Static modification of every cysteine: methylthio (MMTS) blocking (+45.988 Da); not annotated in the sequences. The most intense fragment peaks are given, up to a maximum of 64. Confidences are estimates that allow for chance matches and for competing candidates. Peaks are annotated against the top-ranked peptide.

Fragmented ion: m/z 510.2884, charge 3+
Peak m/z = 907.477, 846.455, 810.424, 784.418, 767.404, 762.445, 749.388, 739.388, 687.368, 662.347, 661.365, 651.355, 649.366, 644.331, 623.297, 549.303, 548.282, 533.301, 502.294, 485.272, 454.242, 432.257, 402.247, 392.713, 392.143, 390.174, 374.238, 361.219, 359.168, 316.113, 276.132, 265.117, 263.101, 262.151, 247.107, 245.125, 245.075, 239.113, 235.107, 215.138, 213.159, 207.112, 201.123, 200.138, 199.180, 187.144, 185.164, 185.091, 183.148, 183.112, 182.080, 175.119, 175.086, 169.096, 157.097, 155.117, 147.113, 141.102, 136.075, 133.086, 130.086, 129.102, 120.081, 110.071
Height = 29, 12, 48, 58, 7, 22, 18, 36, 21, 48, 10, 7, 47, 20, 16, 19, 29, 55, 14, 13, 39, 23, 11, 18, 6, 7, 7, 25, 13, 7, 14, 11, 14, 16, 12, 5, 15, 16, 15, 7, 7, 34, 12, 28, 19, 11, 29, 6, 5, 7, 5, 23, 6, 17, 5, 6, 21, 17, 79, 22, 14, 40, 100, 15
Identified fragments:
ion	m/z
H immonium	110.071
F immonium	120.081
y1-H2O	129.102
y1-NH3	130.086
y1	147.113
a2	200.138
y3	374.238
FQN internal	390.174
y7++	432.257
y4-NH3	485.272
y4	502.294
y5	649.366
y11++	651.355
b7-H2O	749.388
y6	762.445
b7	767.404
Rank 1: NLTHSLTLFQNLK
How sure: 99%
Lower-ranked matches: none
Theoretical neutral mass: 1527.8409 Da; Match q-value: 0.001; Protein's organism: Saccharomyces cerevisiae; Order taken from the database: N1-L2, T3-L6, N11-L12

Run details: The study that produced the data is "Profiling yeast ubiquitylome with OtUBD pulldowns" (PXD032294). Sample from Saccharomyces cerevisiae. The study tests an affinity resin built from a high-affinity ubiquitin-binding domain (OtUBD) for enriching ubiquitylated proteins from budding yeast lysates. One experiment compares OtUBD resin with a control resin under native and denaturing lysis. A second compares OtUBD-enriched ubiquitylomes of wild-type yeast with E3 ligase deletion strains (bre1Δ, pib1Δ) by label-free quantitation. Conditions of this sample: material: whole cell lysate, affinity pulldown eluate; medium: YPD; time: mid-exponential phase. Protein cleavage by trypsin. Acquisition was done on Q Exactive.